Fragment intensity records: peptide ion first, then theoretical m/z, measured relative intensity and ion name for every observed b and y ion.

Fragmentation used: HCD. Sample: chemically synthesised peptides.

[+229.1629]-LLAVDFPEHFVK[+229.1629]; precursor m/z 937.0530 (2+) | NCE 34
343.2543 559 b1
376.2757 549 y1
456.3383 460 b2
475.3441 320 y2
527.3754 480 b3
622.4125 290 y3
626.3504 90 b9(2+)
626.4438 260 b4
699.8846 80 b10(2+)
741.4708 999 b5
759.4715 230 y4
888.5392 549 b6
985.5668 559 y6
1114.6345 140 b8
1132.6353 549 y7
1247.6622 230 y8
1251.6935 150 b9
1346.7306 100 y9
1398.7620 80 b10
1417.7677 200 y10
1530.8518 140 y11

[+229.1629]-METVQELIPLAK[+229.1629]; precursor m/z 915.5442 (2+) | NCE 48
361.2107 749 b1
376.2757 529 y1
447.3128 440 y2
490.2533 999 b2
560.3969 100 y3
591.3010 819 b3
657.4497 470 y4
690.3694 400 b4
770.5338 30 y5
818.4280 480 b5
947.4705 460 b6
1060.5546 80 b7

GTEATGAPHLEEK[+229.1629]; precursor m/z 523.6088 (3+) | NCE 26
159.0764 160 b2
288.1190 80 b3
359.1561 60 b4
376.2757 80 y1
442.7556 70 y5(2+)
460.2038 50 b5
491.2820 719 y6(2+)
505.3183 70 y2
526.8005 130 y7(2+)
555.3113 759 y8(2+)
605.8351 999 y9(2+)
634.3609 120 y3
641.3536 849 y10(2+)
705.8749 340 y11(2+)
747.4450 120 y4

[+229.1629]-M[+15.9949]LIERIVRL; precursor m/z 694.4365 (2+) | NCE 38
288.2030 158 y2
328.7319 158 y5(2+)
377.2056 210 b1
387.2714 158 y3
444.7624 53 b5(2+)
449.7953 105 y7(2+)
490.2897 105 b2
500.3555 210 y4
506.3373 368 y8(2+)
550.8386 105 b7(2+)
628.8892 999 b8(2+)
656.4566 631 y5
732.4163 210 b4
785.4992 105 y6
898.5833 210 y7
1011.6673 158 y8

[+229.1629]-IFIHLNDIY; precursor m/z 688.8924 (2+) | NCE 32
343.2543 20 b1
370.7365 240 b4(2+)
427.2785 80 b5(2+)
484.3000 120 b6(2+)
490.3227 60 b2
541.8134 999 b7(2+)
598.3555 70 b8(2+)
603.4067 250 b3
740.4656 150 b4
774.3781 10 y6
853.5497 40 b5
1082.6196 20 b7

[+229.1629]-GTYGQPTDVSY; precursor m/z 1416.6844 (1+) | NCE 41
182.0812 40 y1
269.1132 70 y2
287.1917 539 b1
388.2393 969 b2
551.3027 779 b3
608.3242 999 b4
736.3827 509 b5
934.4832 20 b7
1049.5101 140 b8

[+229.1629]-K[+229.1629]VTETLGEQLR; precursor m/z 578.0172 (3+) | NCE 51
175.1190 999 y1
288.2030 140 y2
294.2177 300 b1(2+)
343.7519 150 b2(2+)
394.2757 250 b3(2+)
416.2616 250 y3
458.7970 649 b4(2+)
509.3209 509 b5(2+)
545.3042 50 y4
565.8629 90 b6(2+)
587.4281 190 b1
594.3737 140 b7(2+)
602.3256 220 y5
658.8950 30 b8(2+)
686.4965 50 b2
715.4097 130 y6
787.5442 30 b3
816.4574 190 y7
916.5868 80 b4
945.5000 50 y8
1017.6345 50 b5
1046.5476 80 y9
1145.6161 70 y10
1187.7400 20 b7

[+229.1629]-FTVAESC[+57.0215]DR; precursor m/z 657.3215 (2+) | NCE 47
175.1190 999 y1
290.1459 110 y2
377.2386 410 b1
450.1765 60 y3
478.2863 559 b2
537.2086 260 y4
577.3547 380 b3
648.3918 290 b4
666.2512 30 y5
737.2883 70 y6
777.4344 110 b5
836.3567 40 y7
864.4664 20 b6
937.4044 40 y8

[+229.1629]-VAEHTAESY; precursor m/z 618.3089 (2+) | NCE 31
182.0812 140 y1
269.1132 190 y2
329.2386 70 b1
333.6923 490 b4(2+)
384.2161 719 b5(2+)
398.1558 30 y3
400.2757 70 b2
419.7346 380 b6(2+)
484.2560 999 b7(2+)
527.7720 400 b8(2+)
529.3184 519 b3
570.2406 30 y5
666.3773 420 b4
767.4249 190 b5
838.4620 140 b6
967.5046 80 b7

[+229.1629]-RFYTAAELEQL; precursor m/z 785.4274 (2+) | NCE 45
132.1019 410 y1
386.2713 526 b1
434.7476 810 b5(2+)
470.2661 820 b6(2+)
533.3397 95 b2
534.7874 999 b7(2+)
591.3295 53 b8(2+)
696.4031 116 b3
797.4507 263 b4
868.4879 463 b5
939.5250 400 b6
1068.5675 620 b7
1181.6516 42 b8

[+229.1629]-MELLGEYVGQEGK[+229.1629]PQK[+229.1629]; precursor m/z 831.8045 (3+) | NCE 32
301.1972 20 y3(2+)
361.2107 170 b1
376.2757 290 y1
479.8261 70 y4(2+)
490.2533 330 b2
504.3343 40 y2
508.3369 430 y5(2+)
572.8582 100 y6(2+)
601.3871 999 y3
603.3373 300 b3
636.8875 80 y7(2+)
665.3982 320 y8(2+)
714.9324 110 y9(2+)
716.4214 310 b4
773.4429 120 b5
796.4641 230 y10(2+)
860.9854 60 y11(2+)
889.4961 330 y12(2+)
902.4855 360 b6
946.0381 180 y13(2+)
947.0132 639 b13(2+)
958.6450 20 y4
995.5396 20 b14(2+)
1002.5801 110 y14(2+)
1015.6664 180 y5
1059.5690 60 b15(2+)
1065.5488 240 b7
1067.1014 110 y15(2+)
1144.7090 80 y6
1164.6172 150 b8
1221.6387 60 b9
1272.7676 30 y7
1329.7891 130 y8
1349.6973 50 b10
1428.8575 30 y9
1478.7399 70 b11
1535.7614 20 b12
1777.9849 20 y12

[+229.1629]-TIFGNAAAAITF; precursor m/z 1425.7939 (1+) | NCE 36
331.2179 649 b1
444.3019 649 b2
591.3704 400 b3
648.3918 340 b4
762.4348 999 b5
833.4719 919 b6
904.5090 949 b7
975.5461 759 b8
1046.5833 360 b9
1159.6672 50 b10